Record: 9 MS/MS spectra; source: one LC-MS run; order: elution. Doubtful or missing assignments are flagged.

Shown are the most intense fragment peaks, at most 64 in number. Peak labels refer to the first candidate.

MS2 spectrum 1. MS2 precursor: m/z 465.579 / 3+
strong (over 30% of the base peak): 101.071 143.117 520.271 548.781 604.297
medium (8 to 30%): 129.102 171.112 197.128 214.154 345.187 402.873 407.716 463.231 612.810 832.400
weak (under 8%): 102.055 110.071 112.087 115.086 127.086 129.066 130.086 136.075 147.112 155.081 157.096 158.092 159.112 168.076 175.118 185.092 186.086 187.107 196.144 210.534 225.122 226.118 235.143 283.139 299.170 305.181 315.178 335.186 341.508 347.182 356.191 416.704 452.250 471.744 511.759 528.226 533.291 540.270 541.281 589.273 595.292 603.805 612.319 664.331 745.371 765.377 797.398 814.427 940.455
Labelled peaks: y1 +R (175.118) | y3 +P(+15.99)G (345.187) | y6++ +AGR (315.178) | y8 +GQ (814.427) | y8++ (407.716) | y9++ +Q (471.744) | y10++ +P (520.271) | y11++ +G (548.781) | y12++ +Q (612.810) | b2 +GL (171.112) | b3 +Q (299.170) | b4 +G (356.191) | y1-NH3 (158.092) | y5-NH3 (541.281) | y6-NH3 (612.319) | y8-NH3 (797.398) | y9-NH3++ (463.231) | y10-NH3++ (511.759) | y11-NH3++ (540.270) | y12-NH3++ (604.297) | a2 (143.117) | int GP-CO (127.086) | int AG (129.066) | int GP (155.081) | int QG (186.086) | int PQ (226.118) | int QGP (283.139) | imm Q (101.071) | imm R-NH3 (112.087)
Proposed peptide: GLQGPQGQAGRP(+15.99)GR (confidence 0.75); alternatively none of these (confidence 0.25)

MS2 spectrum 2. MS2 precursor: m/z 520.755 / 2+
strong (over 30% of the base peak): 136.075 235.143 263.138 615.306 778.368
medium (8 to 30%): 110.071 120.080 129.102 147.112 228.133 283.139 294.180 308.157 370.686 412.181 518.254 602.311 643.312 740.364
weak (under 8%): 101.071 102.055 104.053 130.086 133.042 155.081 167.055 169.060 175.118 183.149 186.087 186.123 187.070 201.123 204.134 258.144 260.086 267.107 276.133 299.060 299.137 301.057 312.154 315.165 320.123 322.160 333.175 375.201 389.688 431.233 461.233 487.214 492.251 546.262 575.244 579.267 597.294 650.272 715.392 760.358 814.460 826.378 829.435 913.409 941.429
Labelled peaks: y1 +K (147.112) | y2 +G (204.134) | y3 +E (333.175) | y4 +Q (461.233) | y5 +G (518.254) | y6 +P (615.306) | y6++ (308.157) | y7 +Y (778.368) | y7++ (389.688) | y8 +Y (941.429) | b2 +VY (263.138) | y1-H2O (129.102) | y1-NH3 (130.086) | y2-H2O (186.123) | y3-H2O (315.165) | y6-H2O (597.294) | y7-H2O (760.358) | a2 (235.143) | int PG (155.081) | int EG-H2O (169.060) | int GQ (186.087) | int EG (187.070) | int PGQ (283.139) | int PGQE (412.181) | imm Q (101.071) | imm E (102.055) | imm Y (136.075)
Proposed peptide: VYYPGQEGK (confidence 0.99)

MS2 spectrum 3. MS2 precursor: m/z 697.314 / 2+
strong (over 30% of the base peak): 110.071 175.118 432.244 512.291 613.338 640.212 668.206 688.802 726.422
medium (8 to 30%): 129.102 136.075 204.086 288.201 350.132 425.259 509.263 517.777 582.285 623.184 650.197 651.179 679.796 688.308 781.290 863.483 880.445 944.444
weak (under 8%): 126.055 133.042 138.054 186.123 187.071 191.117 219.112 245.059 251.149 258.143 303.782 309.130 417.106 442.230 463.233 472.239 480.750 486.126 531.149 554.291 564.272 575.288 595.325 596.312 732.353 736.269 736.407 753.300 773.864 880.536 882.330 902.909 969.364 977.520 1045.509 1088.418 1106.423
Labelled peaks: y1 +R (175.118) | y2 +L (288.201) | y3 +H (425.259) | y4 +S (512.291) | y5 +T (613.338) | y6 +L (726.422) | y7 +H (863.483) | y7++ (432.244) | y8 +N (977.520) | y9++ +G (517.777) | y10++ +D (575.288) | b2 +C(+39.99)T (245.059) | b4 +DG (417.106) | b5 +N (531.149) | b6 +H (668.206) | b7 +L (781.290) | b8 +T (882.330) | b9 +S (969.364) | b10 +H (1106.423) | y5-H2O (595.325) | y5-NH3 (596.312) | y8-NH3++ (480.750) | y9-NH3++ (509.263) | b6-H2O (650.197) | b6-NH3 (651.179) | b10-H2O (1088.418) | a6 (640.212) | parent-H2O++ (688.308) | parent-NH3++ (688.802) | int HL (251.149) | int GNH (309.130) | imm H (110.071)
Proposed peptide: C(+39.99)TDGNHLTSHLR (confidence 0.75); alternatively none of these (confidence 0.25)

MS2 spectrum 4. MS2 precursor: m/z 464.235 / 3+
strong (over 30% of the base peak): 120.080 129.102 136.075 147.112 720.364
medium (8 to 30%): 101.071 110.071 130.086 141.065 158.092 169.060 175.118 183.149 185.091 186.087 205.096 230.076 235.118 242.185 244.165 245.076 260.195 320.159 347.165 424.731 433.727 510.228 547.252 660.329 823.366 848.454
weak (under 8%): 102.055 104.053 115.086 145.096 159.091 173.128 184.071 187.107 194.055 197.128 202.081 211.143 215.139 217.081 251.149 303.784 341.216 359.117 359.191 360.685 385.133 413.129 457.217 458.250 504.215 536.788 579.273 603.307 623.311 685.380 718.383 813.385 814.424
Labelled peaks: y1 +R (175.118) | y3 +GD (347.165) | y4 +Y (510.228) | y5 +L (623.311) | y6 +P (720.364) | y6++ (360.685) | y7 +K (848.454) | y7++ (424.731) | y10++ +DEL (603.307) | y11++ +N (660.329) | b2 +AN (186.087) | y9-H2O++ (536.788) | b2-NH3 (169.060) | b4-NH3 (413.129) | a2 (158.092) | int NDE (359.117) | imm E (102.055) | imm Y (136.075)
Proposed peptide: ANDELKPLYGDR (confidence 0.99)

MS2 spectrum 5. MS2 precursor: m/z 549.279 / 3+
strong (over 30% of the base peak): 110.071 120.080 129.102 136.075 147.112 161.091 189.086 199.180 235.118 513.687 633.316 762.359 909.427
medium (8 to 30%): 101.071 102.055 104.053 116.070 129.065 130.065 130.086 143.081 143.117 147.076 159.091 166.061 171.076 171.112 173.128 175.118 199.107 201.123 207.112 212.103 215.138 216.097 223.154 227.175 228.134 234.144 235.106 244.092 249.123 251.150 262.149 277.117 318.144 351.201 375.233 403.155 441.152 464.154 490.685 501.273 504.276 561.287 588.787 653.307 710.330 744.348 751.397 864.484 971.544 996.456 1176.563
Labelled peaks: y1 +K (147.112) | y2 +S (234.144) | y11 (1176.563) | y11++ (588.787) | y12++ +E (653.307) | y13++ +N (710.330) | b2 +LI (227.175) | y1-H2O (129.102) | y1-NH3 (130.086) | b9-H2O (996.456) | a2 (199.180) | imm E (102.055)
Proposed peptide: LINEADDDKDGLLSK (confidence 0.90)

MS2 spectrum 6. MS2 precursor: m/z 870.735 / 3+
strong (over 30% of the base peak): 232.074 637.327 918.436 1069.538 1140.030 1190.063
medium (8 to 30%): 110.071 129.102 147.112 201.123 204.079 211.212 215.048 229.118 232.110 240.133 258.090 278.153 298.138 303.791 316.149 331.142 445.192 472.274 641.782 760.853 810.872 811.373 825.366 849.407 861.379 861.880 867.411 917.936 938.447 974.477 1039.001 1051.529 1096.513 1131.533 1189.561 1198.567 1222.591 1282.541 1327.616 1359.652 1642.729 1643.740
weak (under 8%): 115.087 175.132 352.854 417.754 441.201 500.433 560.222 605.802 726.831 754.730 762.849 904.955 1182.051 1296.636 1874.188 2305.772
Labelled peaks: y5 (637.327) | y7 +PD (849.407) | y11 (1222.591) | y12 +H (1359.652) | y14++ +TC(+57.02) (810.872) | y15++ +L (867.411) | y16++ +T (917.936) | y17++ +L (974.477) | y18++ +E (1039.001) | y19++ +D (1096.513) | y20++ +S (1140.030) | y21++ +V (1189.561) | b2 +AC(+57.02) (232.074) | b3 +V (331.142) | a2 (204.079) | int SDEL (445.192) | imm H (110.071) | y14++ 13C (811.373) | y16++ 13C (918.436) | y21++ 13C (1190.063)
Proposed peptide: AC(+57.02)VSDELTLTC(+57.02)HTSGKPDPTTYR via the M+1 peak (confidence 0.99)

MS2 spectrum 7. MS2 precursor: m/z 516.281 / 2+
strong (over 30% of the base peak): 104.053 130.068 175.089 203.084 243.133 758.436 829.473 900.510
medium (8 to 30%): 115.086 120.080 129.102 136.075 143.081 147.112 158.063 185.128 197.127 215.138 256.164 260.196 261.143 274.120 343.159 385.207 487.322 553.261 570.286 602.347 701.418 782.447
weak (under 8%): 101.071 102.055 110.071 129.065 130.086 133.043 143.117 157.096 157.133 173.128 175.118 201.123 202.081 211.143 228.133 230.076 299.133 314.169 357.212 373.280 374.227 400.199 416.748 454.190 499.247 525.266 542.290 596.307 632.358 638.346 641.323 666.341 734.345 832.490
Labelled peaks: y1 +K (147.112) | y2 +L (260.196) | y3 +L (373.280) | y4 +N (487.322) | y5 +D (602.347) | y6 +V (701.418) | y7 +G (758.436) | y8 +A (829.473) | y9 +A (900.510) | b2 +MA (203.084) | b3 +A (274.120) | y1-H2O (129.102) | y1-NH3 (130.086) | a2 (175.089) | int AG-CO (101.071) | int AA-CO (115.086) | int AG (129.065) | int AA (143.081) | int GV (157.096) | int DN-CO (202.081) | int NL (228.133) | int DN (230.076) | int DNL (343.159) | imm M (104.053)
Proposed peptide: MAAGVDNLLK (confidence 0.99)

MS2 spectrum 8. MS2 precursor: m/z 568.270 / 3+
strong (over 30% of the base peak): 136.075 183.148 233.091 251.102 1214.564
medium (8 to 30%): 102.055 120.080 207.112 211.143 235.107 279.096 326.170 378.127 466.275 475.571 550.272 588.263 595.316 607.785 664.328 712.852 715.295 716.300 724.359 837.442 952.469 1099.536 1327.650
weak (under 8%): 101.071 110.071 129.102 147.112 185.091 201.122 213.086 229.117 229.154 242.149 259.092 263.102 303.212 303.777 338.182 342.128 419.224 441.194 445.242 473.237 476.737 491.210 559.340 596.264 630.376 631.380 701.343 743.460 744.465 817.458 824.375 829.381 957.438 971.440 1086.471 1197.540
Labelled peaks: y1 +K (147.112) | y2 +R (303.212) | y3 +Y (466.275) | y4 +E (595.316) | y5 +E (724.359) | y6 +L (837.442) | y6++ (419.224) | y7 +D (952.469) | y7++ (476.737) | y8 +F (1099.536) | y8++ (550.272) | y9 +D (1214.564) | y9++ (607.785) | y10 +I (1327.650) | y10++ (664.328) | y11++ +P (712.852) | y11+++ (475.571) | b2 +YD (279.096) | y1-H2O (129.102) | y9-NH3 (1197.540) | a2 (251.102) | int PI-CO (183.148) | int DP-CO (185.091) | int ID-CO (201.122) | int PI (211.143) | int DP (213.086) | int ID (229.117) | int DF-CO (235.107) | int EE (259.092) | int DF (263.102) | int DPI (326.170) | int DFD (378.127) | int DPID (441.194) | int PIDF (473.237) | int IDFD (491.210) | int PIDFD (588.263) | int PIDFDL (701.343) | imm E (102.055) | imm F (120.080) | imm Y (136.075)
Proposed peptide: YDPIDFDLEEYRK (confidence 0.99)

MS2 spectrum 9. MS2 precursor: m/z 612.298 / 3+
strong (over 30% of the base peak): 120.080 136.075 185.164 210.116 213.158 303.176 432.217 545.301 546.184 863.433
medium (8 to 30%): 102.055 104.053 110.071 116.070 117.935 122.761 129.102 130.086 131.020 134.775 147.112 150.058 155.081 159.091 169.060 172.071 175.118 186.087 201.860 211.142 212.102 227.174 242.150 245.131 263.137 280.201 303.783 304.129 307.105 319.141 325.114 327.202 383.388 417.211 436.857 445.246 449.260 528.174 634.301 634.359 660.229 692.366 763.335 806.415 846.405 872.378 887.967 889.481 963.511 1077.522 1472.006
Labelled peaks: y1 +R (175.118) | y2 +Q (303.176) | y3 +E (432.217) | y4 +I (545.301) | y5 +F (692.366) | y6 +N (806.415) | y7 +G (863.433) | y9 +DV (1077.522) | b2 +VI (213.158) | b3 +N (327.202) | b8 (872.378) | y7-NH3 (846.405) | a2 (185.164) | int GN (172.071) | int NP (212.102) | int GNF (319.141) | int PDSMD (546.184) | imm E (102.055) | imm M (104.053) | imm F (120.080)
Proposed peptide: VINPDSMDVGNFIEQR via the M+1 peak (confidence 0.99)

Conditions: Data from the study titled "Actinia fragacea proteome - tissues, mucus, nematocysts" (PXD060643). Derived from Actinia fragacea. Digestion of the proteins employed trypsin. The measurements used Q Exactive HF as the mass spectrometer and HCD for fragmentation.